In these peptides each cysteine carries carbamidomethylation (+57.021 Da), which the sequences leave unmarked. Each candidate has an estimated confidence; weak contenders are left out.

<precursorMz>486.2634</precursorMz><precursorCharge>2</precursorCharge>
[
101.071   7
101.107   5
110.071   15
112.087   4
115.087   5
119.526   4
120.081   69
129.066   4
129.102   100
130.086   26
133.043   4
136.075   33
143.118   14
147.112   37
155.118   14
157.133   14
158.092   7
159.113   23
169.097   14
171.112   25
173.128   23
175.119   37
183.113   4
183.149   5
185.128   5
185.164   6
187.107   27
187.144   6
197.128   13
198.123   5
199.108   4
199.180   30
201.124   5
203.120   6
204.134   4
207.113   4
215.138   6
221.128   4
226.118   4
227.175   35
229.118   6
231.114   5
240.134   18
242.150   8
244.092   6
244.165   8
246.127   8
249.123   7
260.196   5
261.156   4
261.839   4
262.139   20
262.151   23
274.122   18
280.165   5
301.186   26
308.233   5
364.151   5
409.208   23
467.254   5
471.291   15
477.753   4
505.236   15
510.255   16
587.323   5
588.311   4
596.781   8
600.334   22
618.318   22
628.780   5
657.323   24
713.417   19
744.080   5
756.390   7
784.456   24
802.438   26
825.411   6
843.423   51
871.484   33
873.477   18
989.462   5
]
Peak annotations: 101.11 (a1), 120.08 (immonium F), 129.10 (y1-H2O), 130.09 (y1-NH3), 147.11 (y1), 198.12 (b2-H2O), 199.11 (b2-NH3), 262.14 (y2), 364.15 (int(TFD)), 409.21 (y3), 477.75 (parent-NH3++), 510.26 (y4), 657.32 (y5), 756.39 (y6), 825.41 (b7), 843.42 (y7)
Suggested sequence: KSVFTFDK (0.99)
Modifications: none | Calculated mass: 970.5124 Da | Neutral mass: 970.512 Da

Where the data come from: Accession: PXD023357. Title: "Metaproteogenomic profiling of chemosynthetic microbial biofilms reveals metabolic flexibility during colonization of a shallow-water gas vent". Conditions of this sample: organism: microbial mat metagenome (Epsilon- and Gammaproteobacteria); material: filamentous microbial biofilm; setting: shallow-water marine gas vent, about 3 m depth; extract: total protein, Laemmli buffer and urea, in-gel trypsin digest; method: label-free nanoLC-MS/MS, C18, Q Exactive HF, data-dependent acquisition. Cleaved with trypsin.